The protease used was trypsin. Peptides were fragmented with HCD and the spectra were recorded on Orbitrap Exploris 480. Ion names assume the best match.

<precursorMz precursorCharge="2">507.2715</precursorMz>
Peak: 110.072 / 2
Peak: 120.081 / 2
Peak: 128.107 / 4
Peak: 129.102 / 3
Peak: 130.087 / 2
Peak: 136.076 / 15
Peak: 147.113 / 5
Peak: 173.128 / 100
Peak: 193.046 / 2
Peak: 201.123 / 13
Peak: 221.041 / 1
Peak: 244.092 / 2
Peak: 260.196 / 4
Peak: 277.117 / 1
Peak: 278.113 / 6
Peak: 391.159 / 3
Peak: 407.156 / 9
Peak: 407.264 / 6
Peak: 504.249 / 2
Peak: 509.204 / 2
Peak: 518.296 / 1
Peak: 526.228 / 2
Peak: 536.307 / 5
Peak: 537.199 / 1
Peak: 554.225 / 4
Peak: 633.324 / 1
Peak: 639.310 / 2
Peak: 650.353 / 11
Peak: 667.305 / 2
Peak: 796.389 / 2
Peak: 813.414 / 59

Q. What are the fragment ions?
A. 147.113 is y1 +K | 260.196 is y2 +L | 407.264 is y3 +F | 536.307 is y4 +E | 650.353 is y5 +N | 813.414 is y6 +Y | 201.123 is b2 +SI | 129.102 is y1-H2O | 130.087 is y1-NH3 | 518.296 is y4-H2O | 633.324 is y5-NH3 | 796.389 is y6-NH3 | 173.128 is a2 | 244.092 is int(NE) | 277.117 is int(EF) | 278.113 is int(YN) | 391.159 is int(NEF) | 407.156 is int(YNE) | 504.249 is int(NEFL) | 554.225 is int(YNEF) | 120.081 is Imm-F | 136.076 is Imm-Y

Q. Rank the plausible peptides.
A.
#1 SIYNEFLK (secure, 99%)